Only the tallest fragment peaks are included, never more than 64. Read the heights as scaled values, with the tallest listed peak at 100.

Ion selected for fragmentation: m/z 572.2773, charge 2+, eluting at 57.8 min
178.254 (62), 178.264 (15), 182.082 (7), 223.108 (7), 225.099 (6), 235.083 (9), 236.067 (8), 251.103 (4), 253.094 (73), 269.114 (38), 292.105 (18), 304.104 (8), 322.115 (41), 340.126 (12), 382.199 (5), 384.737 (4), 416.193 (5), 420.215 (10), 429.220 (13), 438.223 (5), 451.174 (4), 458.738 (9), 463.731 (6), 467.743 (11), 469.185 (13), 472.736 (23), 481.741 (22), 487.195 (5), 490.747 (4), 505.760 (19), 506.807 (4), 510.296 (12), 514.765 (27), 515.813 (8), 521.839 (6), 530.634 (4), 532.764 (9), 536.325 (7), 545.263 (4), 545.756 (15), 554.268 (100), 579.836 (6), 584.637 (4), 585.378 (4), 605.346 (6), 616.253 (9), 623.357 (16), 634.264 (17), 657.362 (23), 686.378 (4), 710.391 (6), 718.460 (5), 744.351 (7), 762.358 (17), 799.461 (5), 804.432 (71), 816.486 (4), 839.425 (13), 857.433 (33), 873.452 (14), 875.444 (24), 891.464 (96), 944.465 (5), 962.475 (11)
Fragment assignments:
| m/z | ion |
|---|---|
| 182.082 | y1+ |
| 225.099 | a2+ |
| 235.083 | b2-H2O+ |
| 251.103 | y2-H2O+ |
| 253.094 | b2+ |
| 269.114 | y2+ |
| 322.115 | b3-H2O+ |
| 340.126 | b3+ |
| 382.199 | y3+ |
| 429.220 | b7-H2O++ |
| 438.223 | b7++ |
| 469.185 | b4-H2O+ |
| 472.736 | b8-H2O++ |
| 481.741 | b8++ |
| 487.195 | b4+ |
| 505.760 | y8-H2O++ |
| 510.296 | y4+ |
| 514.765 | y8++ |
| 536.325 | FFKI internal |
| 616.253 | b5-H2O+ |
| 634.264 | b5+ |
| 657.362 | y5+ |
| 744.351 | b6-H2O+ |
| 762.358 | b6+ |
| 804.432 | y6+ |
| 857.433 | b7-H2O+ |
| 873.452 | y7-H2O+ |
| 875.444 | b7+ |
| 891.464 | y7+ |
| 944.465 | b8-H2O+ |
| 962.475 | b8+ |
Possible identities:
#1 DHSFFKISY - very high, 99%
Modifications: none | Elemental formula: C55H74N12O15 | Mass error: +0.3 ppm | Explained intensity: 63% | Bond coverage: 8 of 8 | Stretches of unproven order: none

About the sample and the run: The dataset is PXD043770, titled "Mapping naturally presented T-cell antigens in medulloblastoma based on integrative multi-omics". The material is from Homo sapiens. Recorded for this sample: material: brain tumor tissue; clinical group: medulloblastoma; extract: HLA class I immunoprecipitation (W6/32). Data were acquired on peptides that had not been treated with a protease. Mass spectrometer Orbitrap Fusion Lumos, fragmentation CID.